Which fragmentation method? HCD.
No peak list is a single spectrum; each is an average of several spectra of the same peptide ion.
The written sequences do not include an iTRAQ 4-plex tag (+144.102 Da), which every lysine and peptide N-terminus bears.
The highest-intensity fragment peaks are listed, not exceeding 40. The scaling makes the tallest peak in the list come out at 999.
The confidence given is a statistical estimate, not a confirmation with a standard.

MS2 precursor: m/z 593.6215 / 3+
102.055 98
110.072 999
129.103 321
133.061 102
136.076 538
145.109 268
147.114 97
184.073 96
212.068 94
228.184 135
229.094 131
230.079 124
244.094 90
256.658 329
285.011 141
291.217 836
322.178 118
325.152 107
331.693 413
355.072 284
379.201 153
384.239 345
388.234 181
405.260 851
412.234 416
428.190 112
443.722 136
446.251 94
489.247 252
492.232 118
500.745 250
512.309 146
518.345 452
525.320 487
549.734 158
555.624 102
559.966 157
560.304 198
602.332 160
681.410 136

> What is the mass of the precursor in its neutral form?
By the relation M = (m/z − 1.00728) × 3, M is 1777.843 Da.

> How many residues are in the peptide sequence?
It has 11 residues.

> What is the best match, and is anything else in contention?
{"RQT(+79.97)MNENYLNK": "99%"}

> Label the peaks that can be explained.
  102.055 immonium E
  136.076 immonium Y
  145.109 intact tag
  244.094 internal NE
  256.658 b3-H3PO4++
  291.217 y1+
  322.178 b4-H3PO4++
  379.201 b5-H3PO4++
  388.234 y2-NH3+
  405.260 y2+
  428.190 b5++
  443.722 b6-H3PO4++
  500.745 b7-H3PO4++
  512.309 b3-H3PO4+
  518.345 y3+
  549.734 b7++
  681.410 y4+

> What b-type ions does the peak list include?
b5 and b7.

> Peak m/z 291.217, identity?
The annotation at m/z 291.217 is y1+, which stands for the last residue (K), charge 1+.

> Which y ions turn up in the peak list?
y1, y2, y3 and y4.